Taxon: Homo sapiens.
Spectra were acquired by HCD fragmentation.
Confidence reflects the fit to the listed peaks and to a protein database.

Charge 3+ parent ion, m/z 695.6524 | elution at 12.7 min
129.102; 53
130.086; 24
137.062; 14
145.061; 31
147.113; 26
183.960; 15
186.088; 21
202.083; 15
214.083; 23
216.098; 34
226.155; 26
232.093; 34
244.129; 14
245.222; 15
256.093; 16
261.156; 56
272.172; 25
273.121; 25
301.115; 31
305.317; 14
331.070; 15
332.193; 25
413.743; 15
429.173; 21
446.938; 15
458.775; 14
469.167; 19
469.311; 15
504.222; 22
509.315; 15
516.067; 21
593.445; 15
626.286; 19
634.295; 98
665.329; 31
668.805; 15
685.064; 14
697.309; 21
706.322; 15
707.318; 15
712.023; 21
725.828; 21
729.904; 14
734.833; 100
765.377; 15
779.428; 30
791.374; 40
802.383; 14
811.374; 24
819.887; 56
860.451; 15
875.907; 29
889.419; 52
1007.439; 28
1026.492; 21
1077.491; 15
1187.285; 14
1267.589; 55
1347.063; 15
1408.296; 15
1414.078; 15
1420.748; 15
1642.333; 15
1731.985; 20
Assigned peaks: {"y1": 147.113, "y2": 261.156, "y3": 332.193, "y6": 665.329, "y7": 802.383, "y8": 889.419, "y12": 1267.589, "y12++": 634.295, "y14++": 706.322, "y15++": 734.833, "y16++": 791.374, "y17++": 819.887, "b2": 145.061, "b3": 232.093, "y1-H2O": 129.102, "y1-NH3": 130.086, "y2-NH3": 244.129, "y13-H2O++": 668.805, "y15-H2O++": 725.828, "y17-NH3++": 811.374, "b3-H2O": 214.083, "b4-H2O": 301.115, "b5-H2O": 429.173, "internal QG": 186.088, "internal GGS": 202.083, "internal SQ": 216.098, "internal SQG": 273.121}
Assignment: SGSSQGLGGSPGSHSHTTMANK [near certain]
Modified residues: none; Elemental formula: C82H133N29O33S; Calculated mass: 2083.9341 Da; Precursor error: +0.6 ppm; Share of listed intensity explained: 59%; Precursor neutral mass: 2083.935 Da; Order not fixed by the main ion series: S1-G2, S4-Q5, G9-S10, P11-H14, T17-M19